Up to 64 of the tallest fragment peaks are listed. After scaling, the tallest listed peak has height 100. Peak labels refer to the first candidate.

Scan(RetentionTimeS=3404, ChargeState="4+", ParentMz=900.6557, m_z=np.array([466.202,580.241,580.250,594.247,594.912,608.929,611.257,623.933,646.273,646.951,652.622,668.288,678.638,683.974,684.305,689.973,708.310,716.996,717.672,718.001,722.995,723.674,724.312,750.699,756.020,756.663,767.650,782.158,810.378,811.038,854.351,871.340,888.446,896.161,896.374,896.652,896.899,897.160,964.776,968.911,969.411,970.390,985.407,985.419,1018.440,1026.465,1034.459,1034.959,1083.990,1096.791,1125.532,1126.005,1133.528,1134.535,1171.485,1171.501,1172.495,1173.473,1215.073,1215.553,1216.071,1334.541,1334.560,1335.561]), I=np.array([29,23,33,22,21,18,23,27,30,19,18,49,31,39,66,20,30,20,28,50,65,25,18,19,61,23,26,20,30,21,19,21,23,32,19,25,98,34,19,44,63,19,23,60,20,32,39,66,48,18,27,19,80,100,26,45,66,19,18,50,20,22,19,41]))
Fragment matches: 466.20 = y4 | 580.25 = y5 +N | 708.31 = y6 +Q | 985.42 = y8 +NY | 1171.50 = y9 +W | 1334.56 = y10 +Y | 1034.46 = b20^2 | 689.97 = b20^3 | 1083.99 = b21^2 +V | 723.00 = b21^3 | 1133.53 = b22^2 +V | 756.02 = b22^3 | 1215.07 = b23^2 +Y | 810.38 = b23^3 | 964.78 = b26^3 +WNY | 854.35 = y7-NH3 | 968.91 = b19-H2O^2 | 896.16 = precursor-H2O^4 | 969.41 = b19-H2O^2 13C | 1034.96 = b20^2 13C
Sequence: MYFLTAHHCGM[Oxidation]GTASTAASIVVYWNYQNSTCR, 0.55; M[Oxidation]YFLTAHHCGMGTASTAASIVVYWNYQNSTCR, 0.20; MYFLTAH[Oxidation]HCGMGTASTAASIVVYWNYQNSTCR, 0.05; MYFLTAHH[Oxidation]CGMGTASTAASIVVYWNYQNSTCR, 0.05
Too few site-determining ions to place the modification firmly.
Protein: Protease 1 (P15636)
Organism: Achromobacter lyticus
Neutral mass: 3598.594 Da

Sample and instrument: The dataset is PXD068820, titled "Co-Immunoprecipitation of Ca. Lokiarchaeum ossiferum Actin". The sample under study is from Candidatus Lokiarchaeum ossiferum. enzyme=trypsin. These spectra were measured on timsTOF HT.